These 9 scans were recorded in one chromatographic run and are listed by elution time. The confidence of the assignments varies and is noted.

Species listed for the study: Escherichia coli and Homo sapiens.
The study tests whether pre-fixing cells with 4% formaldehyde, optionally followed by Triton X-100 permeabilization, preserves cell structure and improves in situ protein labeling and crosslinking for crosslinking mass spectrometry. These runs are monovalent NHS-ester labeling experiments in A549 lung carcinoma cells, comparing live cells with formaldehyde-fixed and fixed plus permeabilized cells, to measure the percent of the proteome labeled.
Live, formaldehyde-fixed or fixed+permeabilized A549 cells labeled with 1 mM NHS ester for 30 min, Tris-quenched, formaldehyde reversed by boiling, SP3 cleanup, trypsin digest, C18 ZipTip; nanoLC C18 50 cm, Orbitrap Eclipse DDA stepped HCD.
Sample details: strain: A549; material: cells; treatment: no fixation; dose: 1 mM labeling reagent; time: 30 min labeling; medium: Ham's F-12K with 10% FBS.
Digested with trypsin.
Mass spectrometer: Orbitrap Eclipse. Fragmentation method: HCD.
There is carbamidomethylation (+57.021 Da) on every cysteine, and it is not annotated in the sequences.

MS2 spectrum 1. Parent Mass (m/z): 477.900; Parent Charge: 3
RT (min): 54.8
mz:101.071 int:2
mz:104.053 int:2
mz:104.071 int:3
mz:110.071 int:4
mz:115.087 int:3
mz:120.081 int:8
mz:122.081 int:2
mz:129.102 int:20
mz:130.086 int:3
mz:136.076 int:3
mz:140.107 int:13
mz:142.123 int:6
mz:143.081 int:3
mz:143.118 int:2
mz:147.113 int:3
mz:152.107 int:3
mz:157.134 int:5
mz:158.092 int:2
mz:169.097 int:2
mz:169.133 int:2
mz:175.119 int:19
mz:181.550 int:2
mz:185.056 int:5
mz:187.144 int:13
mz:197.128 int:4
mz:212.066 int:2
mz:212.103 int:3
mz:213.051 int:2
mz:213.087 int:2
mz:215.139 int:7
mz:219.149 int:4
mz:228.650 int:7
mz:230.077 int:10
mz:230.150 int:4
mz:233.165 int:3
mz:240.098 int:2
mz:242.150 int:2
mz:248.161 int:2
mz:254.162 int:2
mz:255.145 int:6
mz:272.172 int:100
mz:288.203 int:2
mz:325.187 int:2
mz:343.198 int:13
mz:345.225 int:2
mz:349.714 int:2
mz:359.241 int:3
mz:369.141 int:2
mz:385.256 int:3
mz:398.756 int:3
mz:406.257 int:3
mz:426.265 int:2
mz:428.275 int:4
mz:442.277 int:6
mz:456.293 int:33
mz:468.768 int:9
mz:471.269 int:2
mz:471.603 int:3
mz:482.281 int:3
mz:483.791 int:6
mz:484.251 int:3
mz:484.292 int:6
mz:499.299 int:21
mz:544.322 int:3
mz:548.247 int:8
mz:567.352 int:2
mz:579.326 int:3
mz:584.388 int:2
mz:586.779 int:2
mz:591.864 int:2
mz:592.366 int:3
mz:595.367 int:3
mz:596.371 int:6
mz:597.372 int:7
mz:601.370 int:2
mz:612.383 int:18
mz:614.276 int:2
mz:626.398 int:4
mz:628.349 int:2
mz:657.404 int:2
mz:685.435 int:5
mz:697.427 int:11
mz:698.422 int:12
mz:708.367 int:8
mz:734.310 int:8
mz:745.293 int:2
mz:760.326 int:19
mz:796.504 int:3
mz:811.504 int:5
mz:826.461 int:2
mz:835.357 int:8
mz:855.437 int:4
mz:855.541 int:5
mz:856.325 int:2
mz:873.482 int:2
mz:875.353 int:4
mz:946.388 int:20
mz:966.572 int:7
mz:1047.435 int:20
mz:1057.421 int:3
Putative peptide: EQEM[Oxidation]AENKPK[Propionyl]R
Posterior probability: 40%
Other candidates: LTADFREDPDPR (10%); something else (50%)
Precursor neutral mass: 1430.678 Da
Interpreted peaks (first sequence): 101.07 (imm(Q)); 104.05 (imm(M)); 158.09 (y1-NH3+); 175.12 (y1+); 228.65 (y3++); 240.10 (b2-H2O+); 359.24 (y2+); 369.14 (b3-H2O+); 456.29 (y3+); 584.39 (y4+)

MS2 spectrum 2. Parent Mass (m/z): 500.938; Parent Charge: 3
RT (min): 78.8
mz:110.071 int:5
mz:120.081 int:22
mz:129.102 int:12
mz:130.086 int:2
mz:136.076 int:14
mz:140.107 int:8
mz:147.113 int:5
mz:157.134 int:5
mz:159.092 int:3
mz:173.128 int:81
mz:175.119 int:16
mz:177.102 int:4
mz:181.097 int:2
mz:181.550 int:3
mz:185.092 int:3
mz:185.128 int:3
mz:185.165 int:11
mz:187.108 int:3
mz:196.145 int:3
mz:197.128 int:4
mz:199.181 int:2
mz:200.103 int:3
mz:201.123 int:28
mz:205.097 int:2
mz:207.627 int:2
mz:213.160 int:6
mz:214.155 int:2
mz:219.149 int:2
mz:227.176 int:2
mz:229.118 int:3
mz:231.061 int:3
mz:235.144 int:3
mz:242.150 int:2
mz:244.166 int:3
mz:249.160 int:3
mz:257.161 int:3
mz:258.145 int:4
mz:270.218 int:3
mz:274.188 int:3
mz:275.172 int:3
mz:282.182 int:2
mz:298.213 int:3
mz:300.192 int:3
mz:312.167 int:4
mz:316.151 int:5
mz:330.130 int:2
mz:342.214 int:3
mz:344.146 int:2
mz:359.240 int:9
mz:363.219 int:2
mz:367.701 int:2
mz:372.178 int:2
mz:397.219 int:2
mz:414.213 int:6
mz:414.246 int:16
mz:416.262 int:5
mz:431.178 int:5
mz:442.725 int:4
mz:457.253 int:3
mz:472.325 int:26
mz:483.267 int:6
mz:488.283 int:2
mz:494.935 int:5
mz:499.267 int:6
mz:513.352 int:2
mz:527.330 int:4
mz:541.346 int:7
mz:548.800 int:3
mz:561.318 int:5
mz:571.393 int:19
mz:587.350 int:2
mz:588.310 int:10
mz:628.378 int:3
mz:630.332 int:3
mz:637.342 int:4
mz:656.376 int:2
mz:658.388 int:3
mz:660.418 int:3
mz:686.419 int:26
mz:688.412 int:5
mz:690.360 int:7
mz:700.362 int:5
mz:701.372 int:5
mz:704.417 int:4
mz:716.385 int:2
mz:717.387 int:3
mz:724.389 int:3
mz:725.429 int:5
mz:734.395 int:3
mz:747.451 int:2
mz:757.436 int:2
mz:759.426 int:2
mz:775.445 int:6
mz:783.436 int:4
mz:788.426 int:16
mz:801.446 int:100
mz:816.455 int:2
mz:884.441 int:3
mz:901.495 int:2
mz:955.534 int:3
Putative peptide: QLYVLGHEAMK[Propionyl]R
Posterior probability: 40%
Other candidates: something else (60%)
Precursor neutral mass: 1499.792 Da
Interpreted peaks: 110.07 (imm(H)); 136.08 (imm(Y)); 175.12 (y1+); 214.16 (a2+); 242.15 (b2+); 342.21 (y2-NH3+); 359.24 (y2+); 397.22 (b7-H2O++); 414.21 (y6++); 442.73 (y7++); 494.94 (prec-H2O+++); 499.27 (y8++); 548.80 (y9++); 561.32 (y4+); 630.33 (y10++); 656.38 (b6-H2O+); 690.36 (y5+); 884.44 (y7+)

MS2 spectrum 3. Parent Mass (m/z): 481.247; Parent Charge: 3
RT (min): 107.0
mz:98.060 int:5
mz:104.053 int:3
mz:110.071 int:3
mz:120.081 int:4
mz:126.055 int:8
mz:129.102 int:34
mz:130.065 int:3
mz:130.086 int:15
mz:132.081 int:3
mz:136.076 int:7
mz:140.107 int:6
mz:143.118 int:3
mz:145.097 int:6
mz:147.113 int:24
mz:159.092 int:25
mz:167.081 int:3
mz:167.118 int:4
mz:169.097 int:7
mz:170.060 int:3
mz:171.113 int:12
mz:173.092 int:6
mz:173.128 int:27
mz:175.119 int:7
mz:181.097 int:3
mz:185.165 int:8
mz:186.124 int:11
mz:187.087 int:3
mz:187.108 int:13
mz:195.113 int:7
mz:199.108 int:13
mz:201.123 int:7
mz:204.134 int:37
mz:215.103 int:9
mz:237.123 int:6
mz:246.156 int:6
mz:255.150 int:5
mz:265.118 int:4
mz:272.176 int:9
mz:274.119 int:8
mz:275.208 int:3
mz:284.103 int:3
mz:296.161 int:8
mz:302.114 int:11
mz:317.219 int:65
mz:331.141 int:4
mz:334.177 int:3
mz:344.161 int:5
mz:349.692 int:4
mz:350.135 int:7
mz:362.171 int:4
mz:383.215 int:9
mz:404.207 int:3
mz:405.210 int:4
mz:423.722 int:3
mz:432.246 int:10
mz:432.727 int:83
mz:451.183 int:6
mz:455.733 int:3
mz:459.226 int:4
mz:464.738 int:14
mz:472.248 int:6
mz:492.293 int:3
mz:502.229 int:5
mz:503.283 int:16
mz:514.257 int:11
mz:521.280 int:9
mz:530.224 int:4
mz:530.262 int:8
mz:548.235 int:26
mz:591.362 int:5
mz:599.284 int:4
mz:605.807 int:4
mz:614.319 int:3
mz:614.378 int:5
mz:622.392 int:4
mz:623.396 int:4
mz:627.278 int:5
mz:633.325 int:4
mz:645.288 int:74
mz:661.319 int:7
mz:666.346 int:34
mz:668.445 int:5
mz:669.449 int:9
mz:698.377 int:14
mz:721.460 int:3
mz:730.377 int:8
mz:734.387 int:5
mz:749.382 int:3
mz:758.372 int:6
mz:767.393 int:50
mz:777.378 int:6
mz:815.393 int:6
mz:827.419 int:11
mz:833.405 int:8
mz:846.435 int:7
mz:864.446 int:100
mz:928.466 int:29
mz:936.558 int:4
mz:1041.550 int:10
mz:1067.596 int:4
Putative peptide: VDWLTEK[Propionyl]MHAR
Posterior probability: 75%
Other candidates: something else (25%)
Precursor neutral mass: 1440.719 Da
Interpreted peaks: 104.05 (imm(M)); 110.07 (imm(H)); 159.09 (imm(W)); 175.12 (y1+); 187.11 (a2+); 215.10 (b2+); 246.16 (y2+); 349.69 (y5++); 383.22 (y3+); 405.21 (y6-H2O++); 455.73 (b7-H2O++); 464.74 (b7++); 521.28 (y8++); 530.26 (b8++); 605.81 (y9-NH3++); 614.32 (y9++); 698.38 (y5+); 827.42 (y6+); 1041.55 (y8+)

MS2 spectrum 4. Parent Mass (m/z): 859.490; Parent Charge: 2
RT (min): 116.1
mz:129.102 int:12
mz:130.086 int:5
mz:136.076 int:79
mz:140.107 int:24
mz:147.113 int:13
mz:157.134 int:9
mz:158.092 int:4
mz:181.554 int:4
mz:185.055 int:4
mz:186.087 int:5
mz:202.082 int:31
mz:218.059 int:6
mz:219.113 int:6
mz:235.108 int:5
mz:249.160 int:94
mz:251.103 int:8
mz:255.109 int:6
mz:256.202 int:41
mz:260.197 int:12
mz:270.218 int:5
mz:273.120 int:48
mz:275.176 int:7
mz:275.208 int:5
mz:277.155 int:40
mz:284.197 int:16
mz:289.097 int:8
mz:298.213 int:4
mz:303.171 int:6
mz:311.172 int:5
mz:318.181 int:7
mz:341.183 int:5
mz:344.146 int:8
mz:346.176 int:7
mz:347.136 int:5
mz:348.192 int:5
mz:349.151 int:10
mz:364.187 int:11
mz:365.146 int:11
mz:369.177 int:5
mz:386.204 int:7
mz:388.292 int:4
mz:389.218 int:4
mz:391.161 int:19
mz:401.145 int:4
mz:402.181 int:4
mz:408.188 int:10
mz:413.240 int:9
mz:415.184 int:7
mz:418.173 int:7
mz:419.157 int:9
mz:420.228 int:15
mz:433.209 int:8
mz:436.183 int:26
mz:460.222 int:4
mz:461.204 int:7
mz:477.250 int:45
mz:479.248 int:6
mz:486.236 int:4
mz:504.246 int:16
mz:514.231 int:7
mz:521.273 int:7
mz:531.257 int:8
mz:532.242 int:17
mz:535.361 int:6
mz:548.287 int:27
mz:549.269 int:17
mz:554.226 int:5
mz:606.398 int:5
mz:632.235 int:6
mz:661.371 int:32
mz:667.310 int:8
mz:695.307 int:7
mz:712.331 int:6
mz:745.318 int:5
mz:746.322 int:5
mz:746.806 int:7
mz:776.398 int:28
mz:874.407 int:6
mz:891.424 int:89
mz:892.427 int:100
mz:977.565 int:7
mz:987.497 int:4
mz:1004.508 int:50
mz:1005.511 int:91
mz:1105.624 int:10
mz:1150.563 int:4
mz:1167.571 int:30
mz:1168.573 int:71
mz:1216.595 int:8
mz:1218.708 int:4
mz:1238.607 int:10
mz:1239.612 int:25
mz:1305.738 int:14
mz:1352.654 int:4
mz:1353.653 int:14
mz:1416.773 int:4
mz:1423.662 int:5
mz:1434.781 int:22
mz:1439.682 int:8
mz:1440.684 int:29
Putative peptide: K[Propionyl]VESLQEEIAFLKK
Posterior probability: 40%
Other candidates: something else (60%)
Precursor neutral mass: 1716.965 Da
Interpreted peaks: 129.10 (y1-H2O+); 130.09 (y1-NH3+); 147.11 (y1+); 157.13 (a1+); 256.20 (a2+); 275.21 (y2+); 284.20 (b2+); 388.29 (y3+); 413.24 (b3+); 535.36 (y4+); 548.29 (b9-NH3++); 606.40 (y5+); 977.57 (y8+); 1105.62 (y9+); 1218.71 (y10+); 1305.74 (y11+); 1416.77 (y12-H2O+); 1434.78 (y12+)

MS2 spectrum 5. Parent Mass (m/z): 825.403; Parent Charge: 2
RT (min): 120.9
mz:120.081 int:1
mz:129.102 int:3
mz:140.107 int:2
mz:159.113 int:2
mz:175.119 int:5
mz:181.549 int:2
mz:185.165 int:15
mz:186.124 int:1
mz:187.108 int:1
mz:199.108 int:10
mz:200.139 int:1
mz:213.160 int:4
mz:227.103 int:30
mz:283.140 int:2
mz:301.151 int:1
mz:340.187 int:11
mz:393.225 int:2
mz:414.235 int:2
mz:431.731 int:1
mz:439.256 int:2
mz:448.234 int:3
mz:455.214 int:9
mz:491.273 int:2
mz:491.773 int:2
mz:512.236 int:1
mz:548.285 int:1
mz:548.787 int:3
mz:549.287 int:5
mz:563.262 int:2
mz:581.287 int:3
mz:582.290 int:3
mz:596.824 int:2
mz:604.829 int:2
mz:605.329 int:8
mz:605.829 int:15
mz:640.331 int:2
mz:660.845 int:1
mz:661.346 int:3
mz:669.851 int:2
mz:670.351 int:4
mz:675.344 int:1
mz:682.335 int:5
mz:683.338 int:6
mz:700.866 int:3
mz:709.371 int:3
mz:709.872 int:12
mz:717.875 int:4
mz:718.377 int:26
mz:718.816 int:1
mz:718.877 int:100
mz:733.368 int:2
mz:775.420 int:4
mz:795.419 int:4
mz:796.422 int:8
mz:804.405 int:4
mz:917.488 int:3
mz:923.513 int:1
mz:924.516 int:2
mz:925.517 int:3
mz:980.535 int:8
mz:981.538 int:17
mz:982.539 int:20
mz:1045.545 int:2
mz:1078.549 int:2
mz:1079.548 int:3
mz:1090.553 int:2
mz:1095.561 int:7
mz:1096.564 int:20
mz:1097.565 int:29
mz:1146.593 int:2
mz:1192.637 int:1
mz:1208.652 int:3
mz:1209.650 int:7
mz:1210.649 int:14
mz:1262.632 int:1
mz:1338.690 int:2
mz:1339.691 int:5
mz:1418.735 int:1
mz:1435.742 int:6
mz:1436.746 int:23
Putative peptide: SVMDATQIAGLN[Deamidated]CLR
Posterior probability: 90%
Theoretical neutral mass: 1648.7913 Da; Matched intensity: 5%; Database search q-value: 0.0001; Protein: Heat shock 70 kDa protein 4 (HSPA4, P34932); Precursor neutral mass: 1648.791 Da
Interpreted peaks: 159.11 (a2+); 175.12 (y1+); 187.11 (b2+); 448.23 (y3+); 563.26 (y4+); 733.37 (y6+); 804.41 (y7+); 917.49 (y8+); 1045.55 (y9+); 1146.59 (y10+)

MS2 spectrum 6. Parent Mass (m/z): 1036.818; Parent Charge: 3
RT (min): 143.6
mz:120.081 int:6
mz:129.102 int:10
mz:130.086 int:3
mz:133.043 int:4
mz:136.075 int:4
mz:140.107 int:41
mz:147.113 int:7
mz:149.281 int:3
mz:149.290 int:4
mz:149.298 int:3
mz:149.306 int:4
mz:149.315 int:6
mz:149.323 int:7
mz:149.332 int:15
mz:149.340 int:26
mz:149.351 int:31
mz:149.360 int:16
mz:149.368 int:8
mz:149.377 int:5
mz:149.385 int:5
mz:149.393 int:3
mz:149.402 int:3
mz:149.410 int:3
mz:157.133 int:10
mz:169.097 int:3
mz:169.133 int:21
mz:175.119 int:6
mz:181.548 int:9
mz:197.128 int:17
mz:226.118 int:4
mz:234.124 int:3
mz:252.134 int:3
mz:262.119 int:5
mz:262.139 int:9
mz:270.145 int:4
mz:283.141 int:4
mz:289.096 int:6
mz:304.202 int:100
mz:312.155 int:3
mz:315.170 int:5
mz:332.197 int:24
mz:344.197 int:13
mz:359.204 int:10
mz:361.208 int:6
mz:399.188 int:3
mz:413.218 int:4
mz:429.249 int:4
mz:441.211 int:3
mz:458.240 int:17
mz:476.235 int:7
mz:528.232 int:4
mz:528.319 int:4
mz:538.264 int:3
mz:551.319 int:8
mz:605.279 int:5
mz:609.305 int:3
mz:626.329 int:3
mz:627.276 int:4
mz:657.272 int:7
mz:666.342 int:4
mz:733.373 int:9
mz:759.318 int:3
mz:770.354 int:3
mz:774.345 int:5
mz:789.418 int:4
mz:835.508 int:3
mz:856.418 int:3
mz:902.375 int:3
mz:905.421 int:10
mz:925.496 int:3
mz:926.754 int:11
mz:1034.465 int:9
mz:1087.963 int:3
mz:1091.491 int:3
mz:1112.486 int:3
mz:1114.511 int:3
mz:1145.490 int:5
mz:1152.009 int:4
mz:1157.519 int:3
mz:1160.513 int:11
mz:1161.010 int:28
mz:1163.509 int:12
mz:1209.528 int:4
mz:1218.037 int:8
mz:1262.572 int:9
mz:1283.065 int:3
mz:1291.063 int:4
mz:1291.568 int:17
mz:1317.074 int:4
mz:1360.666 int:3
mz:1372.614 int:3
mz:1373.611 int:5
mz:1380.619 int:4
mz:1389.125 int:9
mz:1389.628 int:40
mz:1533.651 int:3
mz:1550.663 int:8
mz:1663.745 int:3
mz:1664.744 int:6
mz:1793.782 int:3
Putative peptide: K[Propionyl]FPVFNPATEEELCQVEEGDKEDVDK
Posterior probability: 90%
Theoretical neutral mass: 3107.4281 Da; Matched intensity: 47%; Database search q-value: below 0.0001; Protein: Aldehyde dehydrogenase 1A1 (ALDH1A1, P00352); Precursor neutral mass: 3107.432 Da
Interpreted peaks: 120.08 (imm(F)); 129.10 (y1-H2O+); 130.09 (y1-NH3+); 133.04 (imm(C(cam))); 147.11 (y1+); 157.13 (a1+); 252.13 (internal PAT-H2O); 262.14 (y2+); 270.15 (internal PAT); 283.14 (internal NPA); 304.20 (a2+); 315.17 (b2-NH3+); 332.20 (b2+); 344.20 (internal FPV); 361.21 (y3+); 399.19 (internal PATE); 429.25 (b3+); 458.24 (internal PVFN); 476.24 (y4+); 528.23 (internal PATEE); 528.32 (b4+); 605.28 (y5+); 626.33 (internal PVFNPA); 657.27 (internal PATEEE); 733.37 (y6+); 905.42 (y8+); 1034.47 (y9+); 1145.49 (y10-H2O+); 1160.51 (y20++); 1161.01 (y20++ iso1); 1163.51 (y10+); 1262.57 (y11+); 1291.06 (y22++); 1372.61 (y12-H2O+); 1373.61 (y12-NH3+); 1380.62 (y24-NH3++); 1389.13 (y24++); 1550.66 (y13+); 1663.75 (y14+); 1664.74 (y14+ iso1)

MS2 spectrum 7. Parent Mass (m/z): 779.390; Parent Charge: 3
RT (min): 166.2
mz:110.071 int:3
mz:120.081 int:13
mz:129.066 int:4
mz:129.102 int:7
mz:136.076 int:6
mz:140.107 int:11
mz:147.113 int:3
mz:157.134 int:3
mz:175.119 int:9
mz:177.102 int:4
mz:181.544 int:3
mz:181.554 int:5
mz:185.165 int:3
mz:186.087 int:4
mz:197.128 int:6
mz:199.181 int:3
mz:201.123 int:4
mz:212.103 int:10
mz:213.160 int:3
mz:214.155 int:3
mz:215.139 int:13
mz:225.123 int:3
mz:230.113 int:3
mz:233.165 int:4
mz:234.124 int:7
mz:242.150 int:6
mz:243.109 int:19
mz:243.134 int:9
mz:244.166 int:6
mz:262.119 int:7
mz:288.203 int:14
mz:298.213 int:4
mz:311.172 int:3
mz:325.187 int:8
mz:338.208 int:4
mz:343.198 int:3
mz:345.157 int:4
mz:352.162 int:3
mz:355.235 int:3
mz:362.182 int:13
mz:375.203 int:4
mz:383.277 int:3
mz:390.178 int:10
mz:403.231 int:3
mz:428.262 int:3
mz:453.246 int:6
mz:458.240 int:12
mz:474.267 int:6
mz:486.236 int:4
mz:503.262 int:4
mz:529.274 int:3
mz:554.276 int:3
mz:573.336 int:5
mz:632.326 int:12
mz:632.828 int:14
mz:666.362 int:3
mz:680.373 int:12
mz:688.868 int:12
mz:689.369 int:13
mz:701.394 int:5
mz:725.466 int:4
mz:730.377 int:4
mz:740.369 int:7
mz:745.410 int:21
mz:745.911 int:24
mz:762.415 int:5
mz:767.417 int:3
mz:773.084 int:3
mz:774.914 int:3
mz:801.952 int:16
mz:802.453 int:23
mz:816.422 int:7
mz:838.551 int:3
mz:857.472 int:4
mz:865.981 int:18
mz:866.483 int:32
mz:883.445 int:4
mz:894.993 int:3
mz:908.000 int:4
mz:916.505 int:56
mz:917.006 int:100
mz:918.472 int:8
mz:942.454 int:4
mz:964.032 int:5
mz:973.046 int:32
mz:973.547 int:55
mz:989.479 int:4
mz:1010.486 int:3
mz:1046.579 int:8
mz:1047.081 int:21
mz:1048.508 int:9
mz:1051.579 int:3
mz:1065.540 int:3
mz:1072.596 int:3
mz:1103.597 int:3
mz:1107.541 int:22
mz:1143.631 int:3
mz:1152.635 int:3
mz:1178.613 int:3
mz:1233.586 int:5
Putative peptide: EILGTCK[Propionyl]MLGQMTDQVADLR selected as M+1
Posterior probability: 40%
Other candidates: something else (60%)
Precursor neutral mass: 2335.148 Da (M+1 peak)
Interpreted peaks: 175.12 (y1+); 215.14 (a2+); 225.12 (b2-H2O+); 243.13 (b2+); 288.20 (y2+); 338.21 (b3-H2O+); 403.23 (y3+); 474.27 (y4+); 486.24 (b8-H2O++); 573.34 (y5+); 701.39 (y6+); 816.42 (y7+); 989.48 (b8+); 1048.51 (y9+); 1233.59 (y11+)

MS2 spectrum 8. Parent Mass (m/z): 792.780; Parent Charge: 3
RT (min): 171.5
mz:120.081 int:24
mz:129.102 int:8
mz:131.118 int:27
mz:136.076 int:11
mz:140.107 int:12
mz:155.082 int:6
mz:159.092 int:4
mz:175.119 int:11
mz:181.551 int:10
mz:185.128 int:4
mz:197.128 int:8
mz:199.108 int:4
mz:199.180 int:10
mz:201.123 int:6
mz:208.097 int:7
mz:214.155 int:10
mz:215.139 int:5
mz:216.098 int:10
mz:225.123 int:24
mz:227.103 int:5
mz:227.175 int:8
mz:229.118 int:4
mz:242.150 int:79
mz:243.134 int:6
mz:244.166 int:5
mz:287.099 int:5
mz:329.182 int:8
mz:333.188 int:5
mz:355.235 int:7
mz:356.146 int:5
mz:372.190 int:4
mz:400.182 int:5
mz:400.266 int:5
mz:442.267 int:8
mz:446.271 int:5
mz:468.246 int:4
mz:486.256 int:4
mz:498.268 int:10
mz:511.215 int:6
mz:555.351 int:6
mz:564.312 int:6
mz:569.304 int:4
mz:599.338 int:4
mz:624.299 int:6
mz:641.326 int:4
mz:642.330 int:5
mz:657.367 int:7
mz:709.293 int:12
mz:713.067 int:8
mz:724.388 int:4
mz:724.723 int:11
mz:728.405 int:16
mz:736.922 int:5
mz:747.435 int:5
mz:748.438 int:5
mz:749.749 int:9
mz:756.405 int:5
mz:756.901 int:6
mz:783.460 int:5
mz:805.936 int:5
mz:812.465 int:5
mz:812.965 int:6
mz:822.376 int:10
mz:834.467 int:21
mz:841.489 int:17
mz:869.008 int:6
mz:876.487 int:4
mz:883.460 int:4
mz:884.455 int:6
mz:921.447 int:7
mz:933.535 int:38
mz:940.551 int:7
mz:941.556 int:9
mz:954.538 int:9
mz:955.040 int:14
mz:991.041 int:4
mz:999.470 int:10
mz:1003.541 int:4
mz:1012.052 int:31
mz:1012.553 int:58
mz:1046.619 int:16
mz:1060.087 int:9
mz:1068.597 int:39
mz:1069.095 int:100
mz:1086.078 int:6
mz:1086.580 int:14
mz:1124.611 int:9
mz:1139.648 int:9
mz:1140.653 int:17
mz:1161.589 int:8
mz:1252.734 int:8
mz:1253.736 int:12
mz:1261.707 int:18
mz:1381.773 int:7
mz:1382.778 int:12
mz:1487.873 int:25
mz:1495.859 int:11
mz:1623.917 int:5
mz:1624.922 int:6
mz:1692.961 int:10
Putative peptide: LQLNGNLQLELAQ[Deamidated]VLAQERPK
Posterior probability: 95%
Theoretical neutral mass: 2375.3173 Da; Matched intensity: 26%; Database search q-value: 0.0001; Protein: Fatty acid synthase (FASN, P49327); Precursor neutral mass: 2375.318 Da
Interpreted peaks: 129.10 (y1-H2O+); 214.16 (a2+); 225.12 (b2-NH3+); 242.15 (b2+); 244.17 (y2+); 329.18 (y5++); 355.24 (b3+); 400.27 (y3+); 657.37 (y5+); 728.41 (y6+); 748.44 (y13++); 812.47 (y14++); 812.97 (y14++ iso1); 841.49 (y7+); 869.01 (y15++); 940.55 (y8+); 954.54 (y17++); 955.04 (y17++ iso1); 1140.65 (y10+); 1253.74 (y11+); 1382.78 (y12+); 1495.86 (y13+); 1623.92 (y14+); 1624.92 (y14+ iso1)

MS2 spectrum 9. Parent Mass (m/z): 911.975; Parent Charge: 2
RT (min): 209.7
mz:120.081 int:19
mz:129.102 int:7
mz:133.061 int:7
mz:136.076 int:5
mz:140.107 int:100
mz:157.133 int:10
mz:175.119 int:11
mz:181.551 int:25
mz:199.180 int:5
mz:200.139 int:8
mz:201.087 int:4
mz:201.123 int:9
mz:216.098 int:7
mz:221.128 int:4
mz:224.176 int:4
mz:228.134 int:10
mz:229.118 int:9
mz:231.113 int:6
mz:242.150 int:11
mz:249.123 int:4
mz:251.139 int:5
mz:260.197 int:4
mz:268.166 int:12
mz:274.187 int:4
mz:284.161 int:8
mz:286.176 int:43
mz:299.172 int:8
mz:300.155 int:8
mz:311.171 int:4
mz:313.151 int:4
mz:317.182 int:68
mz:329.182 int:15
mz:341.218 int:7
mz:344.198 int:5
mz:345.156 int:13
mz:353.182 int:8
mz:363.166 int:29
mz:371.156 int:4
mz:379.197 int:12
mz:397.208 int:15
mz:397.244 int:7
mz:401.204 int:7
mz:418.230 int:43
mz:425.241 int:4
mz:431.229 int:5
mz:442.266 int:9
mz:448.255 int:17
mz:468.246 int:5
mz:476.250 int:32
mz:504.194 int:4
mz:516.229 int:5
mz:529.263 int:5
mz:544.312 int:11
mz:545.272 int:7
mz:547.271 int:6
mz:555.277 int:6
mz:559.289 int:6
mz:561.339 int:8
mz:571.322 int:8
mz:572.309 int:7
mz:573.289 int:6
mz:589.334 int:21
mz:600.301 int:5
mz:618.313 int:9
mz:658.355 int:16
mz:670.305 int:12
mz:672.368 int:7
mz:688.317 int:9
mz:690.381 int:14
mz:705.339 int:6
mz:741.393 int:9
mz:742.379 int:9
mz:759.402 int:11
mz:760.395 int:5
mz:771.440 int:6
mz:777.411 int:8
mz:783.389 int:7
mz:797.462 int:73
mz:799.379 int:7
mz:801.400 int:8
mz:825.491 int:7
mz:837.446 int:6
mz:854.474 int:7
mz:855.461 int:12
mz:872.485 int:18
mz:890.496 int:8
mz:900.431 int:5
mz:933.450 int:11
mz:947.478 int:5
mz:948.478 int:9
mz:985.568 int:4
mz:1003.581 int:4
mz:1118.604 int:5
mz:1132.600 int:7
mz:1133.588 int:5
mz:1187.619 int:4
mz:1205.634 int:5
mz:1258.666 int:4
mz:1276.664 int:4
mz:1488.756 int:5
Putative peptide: FTNLLTSILDSAETK[Propionyl]N
Posterior probability: 90%
Theoretical neutral mass: 1821.9360 Da; Matched intensity: 44%; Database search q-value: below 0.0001; Protein: Kynureninase (KYNU, Q16719); Precursor neutral mass: 1821.935 Da
Interpreted peaks: 120.08 (imm(F)); 133.06 (y1+); 221.13 (a2+); 231.11 (b2-H2O+); 249.12 (b2+); 299.17 (y2-H2O+); 300.16 (y2-NH3+); 311.17 (internal TNL-H2O); 317.18 (y2+); 329.18 (internal TNL); 341.22 (internal NLL); 345.16 (b3-H2O+); 363.17 (b3+); 401.20 (y3-NH3+); 418.23 (y3+); 442.27 (internal TNLL); 448.26 (a4+); 476.25 (b4+); 529.26 (y4-H2O+); 547.27 (y4+); 561.34 (a5+); 571.32 (b5-H2O+); 572.31 (b5-NH3+); 589.33 (b5+); 600.30 (y5-H2O+); 618.31 (y5+); 672.37 (b6-H2O+); 688.32 (y6-NH3+); 690.38 (b6+); 705.34 (y6+); 759.40 (b7-H2O+); 777.41 (b7+); 872.49 (b8-H2O+); 890.50 (b8+); 933.45 (y8+); 985.57 (b9-H2O+); 1003.58 (b9+); 1118.60 (b10+); 1187.62 (b11-H2O+); 1205.63 (b11+); 1258.67 (b12-H2O+); 1276.66 (b12+); 1488.76 (b14-H2O+)